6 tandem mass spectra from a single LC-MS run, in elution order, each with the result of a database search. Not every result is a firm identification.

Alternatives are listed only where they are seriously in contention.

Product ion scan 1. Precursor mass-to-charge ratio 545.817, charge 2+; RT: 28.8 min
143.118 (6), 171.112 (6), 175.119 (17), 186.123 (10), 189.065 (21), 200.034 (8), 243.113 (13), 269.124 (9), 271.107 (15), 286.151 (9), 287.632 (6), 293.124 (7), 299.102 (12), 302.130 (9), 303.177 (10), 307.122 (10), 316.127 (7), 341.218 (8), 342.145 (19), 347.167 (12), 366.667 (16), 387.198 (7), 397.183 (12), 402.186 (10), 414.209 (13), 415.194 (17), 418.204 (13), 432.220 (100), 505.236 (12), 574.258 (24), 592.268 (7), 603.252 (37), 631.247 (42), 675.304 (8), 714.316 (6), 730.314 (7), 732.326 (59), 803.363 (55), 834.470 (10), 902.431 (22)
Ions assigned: nothing assigned
Potential peptides: unassigned

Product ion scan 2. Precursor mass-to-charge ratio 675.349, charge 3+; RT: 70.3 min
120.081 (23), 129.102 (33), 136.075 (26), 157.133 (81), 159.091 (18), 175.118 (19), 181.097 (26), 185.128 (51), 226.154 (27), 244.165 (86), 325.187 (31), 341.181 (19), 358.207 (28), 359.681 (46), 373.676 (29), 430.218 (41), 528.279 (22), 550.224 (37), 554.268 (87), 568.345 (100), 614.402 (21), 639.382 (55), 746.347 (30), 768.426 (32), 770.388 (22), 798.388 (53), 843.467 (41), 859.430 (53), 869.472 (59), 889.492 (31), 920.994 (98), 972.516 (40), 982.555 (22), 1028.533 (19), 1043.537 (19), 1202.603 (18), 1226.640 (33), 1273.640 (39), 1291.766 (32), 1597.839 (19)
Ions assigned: 175.118 (y1+ +R), 614.402 (y6+), 843.467 (y9+ +GGD), 1028.533 (y11+ +GQ), 1226.640 (y13+ +PT), 554.268 (b4+), 798.388 (b6+ +PF), 768.426 (y8-H2O+), 770.388 (a6+), 120.081 (imm. F)
Potential peptides:
1. [Carbamidomethyl]-RPDQPFPTGQGGDGVGLLR (30%)

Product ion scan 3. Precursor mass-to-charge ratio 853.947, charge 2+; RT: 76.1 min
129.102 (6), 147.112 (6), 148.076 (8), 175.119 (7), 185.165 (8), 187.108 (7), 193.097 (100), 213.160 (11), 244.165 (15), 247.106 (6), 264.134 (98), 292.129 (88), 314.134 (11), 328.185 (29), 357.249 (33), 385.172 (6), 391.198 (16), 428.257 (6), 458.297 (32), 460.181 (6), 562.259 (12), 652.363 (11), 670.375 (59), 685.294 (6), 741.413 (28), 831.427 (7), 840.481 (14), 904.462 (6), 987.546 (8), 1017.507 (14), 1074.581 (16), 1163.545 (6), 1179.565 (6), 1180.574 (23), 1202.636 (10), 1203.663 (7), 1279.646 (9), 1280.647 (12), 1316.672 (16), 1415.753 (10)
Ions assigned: 147.112 (y1+ +K), 357.249 (y3+ +PL), 458.297 (y4+ +T), 670.375 (y6+ +PD), 741.413 (y7+ +A), 840.481 (y8+ +V), 987.546 (y9+ +F), 1074.581 (y10+ +S), 1202.636 (y12+ +GA), 1316.672 (y13+ +N), 1415.753 (y14+ +V), 292.129 (b2+ +[Carbamidomethyl]-YA), 391.198 (b3+ +V), 562.259 (b5+ +NG), 129.102 (y1-H2O+), 652.363 (y6-H2O+), 193.097 (a1+), 264.134 (a2+), 314.134 (int PDT), 385.172 (int APDT)
Potential peptides:
1. [Carbamidomethyl]-YAVNGASFVAPDTPLK (40%)

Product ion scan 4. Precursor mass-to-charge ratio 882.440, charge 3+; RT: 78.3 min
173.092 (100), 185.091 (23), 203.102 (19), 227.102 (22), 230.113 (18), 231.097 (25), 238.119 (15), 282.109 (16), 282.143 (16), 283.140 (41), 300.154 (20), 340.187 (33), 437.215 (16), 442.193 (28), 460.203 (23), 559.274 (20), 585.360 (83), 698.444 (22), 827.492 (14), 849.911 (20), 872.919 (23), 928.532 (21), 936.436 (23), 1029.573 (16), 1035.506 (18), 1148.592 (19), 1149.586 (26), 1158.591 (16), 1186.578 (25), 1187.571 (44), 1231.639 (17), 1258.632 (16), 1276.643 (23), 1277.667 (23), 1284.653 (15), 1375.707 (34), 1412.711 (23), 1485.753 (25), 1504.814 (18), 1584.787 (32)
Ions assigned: 585.360 (y5+), 698.444 (y6+ +L), 827.492 (y7+ +E), 928.532 (y8+ +T), 1029.573 (y9+ +T), 230.113 (b2+ +[Carbamidomethyl]-AT), 460.203 (b4+ +TE), 559.274 (b5+ +V), 1035.506 (y20-NH3++), 442.193 (b4-H2O+), 340.187 (int ELP)
Potential peptides:
1. [Carbamidomethyl]-ATTEVGEAPATTTEAETTELPEIVK (35%)

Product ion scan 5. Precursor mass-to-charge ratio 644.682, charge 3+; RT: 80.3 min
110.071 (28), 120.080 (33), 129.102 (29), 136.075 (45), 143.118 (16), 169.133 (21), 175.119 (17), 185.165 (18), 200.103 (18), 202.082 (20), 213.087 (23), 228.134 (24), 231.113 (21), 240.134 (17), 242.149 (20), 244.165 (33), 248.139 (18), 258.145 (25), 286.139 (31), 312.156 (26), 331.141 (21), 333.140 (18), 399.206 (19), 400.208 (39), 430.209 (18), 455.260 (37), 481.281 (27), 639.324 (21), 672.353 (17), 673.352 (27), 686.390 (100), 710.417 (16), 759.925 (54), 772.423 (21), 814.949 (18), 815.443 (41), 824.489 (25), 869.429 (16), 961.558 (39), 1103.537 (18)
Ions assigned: 244.165 (y2+ +PK), 455.260 (y4+ +PN), 228.134 (y4++), 961.558 (y8+), 481.281 (y8++), 686.390 (y12++), 759.925 (y13++ +F), 286.139 (b3+ +DGI), 129.102 (y1-H2O+), 814.949 (y14-H2O++), 815.443 (y14-NH3++), 258.145 (a3+), 213.087 (int PD), 242.149 (int IQ), 312.156 (int PDV), 110.071 (imm. H), 120.080 (imm. F)
Potential peptides:
1. DGIQFPDVVH[Carbamidomethyl]ALKPNPK (25%)
2. DGIQFPDVVHALK[Carbamidomethyl]PNPK (15%)
The doubt is over which residue is modified.

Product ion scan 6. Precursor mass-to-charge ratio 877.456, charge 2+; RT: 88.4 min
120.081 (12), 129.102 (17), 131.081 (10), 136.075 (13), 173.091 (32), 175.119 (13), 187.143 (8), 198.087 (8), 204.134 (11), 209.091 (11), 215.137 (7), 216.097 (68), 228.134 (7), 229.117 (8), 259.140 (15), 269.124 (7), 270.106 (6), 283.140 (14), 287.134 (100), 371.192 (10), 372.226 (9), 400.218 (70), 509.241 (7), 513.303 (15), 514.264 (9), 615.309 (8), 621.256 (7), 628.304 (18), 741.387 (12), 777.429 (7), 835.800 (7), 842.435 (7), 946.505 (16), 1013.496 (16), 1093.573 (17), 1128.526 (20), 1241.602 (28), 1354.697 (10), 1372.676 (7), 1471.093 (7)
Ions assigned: 204.134 (y2+ +GK), 514.264 (y4+ +YF), 628.304 (y5+ +N), 741.387 (y6+ +L), 842.435 (y7+ +T), 1013.496 (y9+ +GN), 1128.526 (y10+ +D), 1241.602 (y11+ +L), 1354.697 (y12+ +L), 216.097 (b2+ +[Carbamidomethyl]-TG), 287.134 (b3+ +A), 400.218 (b4+ +L), 513.303 (b5+ +L), 129.102 (y1-H2O+), 198.087 (b2-H2O+), 269.124 (b3-H2O+), 131.081 (a1+), 259.140 (a3+), 372.226 (a4+), 187.143 (int TL-CO), 215.137 (int TL), 228.134 (int LN), 229.117 (int LD), 120.081 (imm. F), 136.075 (imm. Y)
Potential peptides:
1. [Carbamidomethyl]-TGALLLDGNTLNYFGK (70%)

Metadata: The specimen is from Arabidopsis thaliana. Sample conditions: genotype: PRR9:PRR9-GFP transgenic; material: seedlings; treatment: blue light 40 µmol m-2 s-1; time: 5 h blue light from ZT0 (ZT5); medium: MS medium with 3% sucrose; extract: GFP-Trap immunoprecipitation of PRR9-GFP, on-bead trypsin digest. The peptides result from digestion with trypsin. Note that the data were acquired on Orbitrap Fusion Lumos with HCD fragmentation.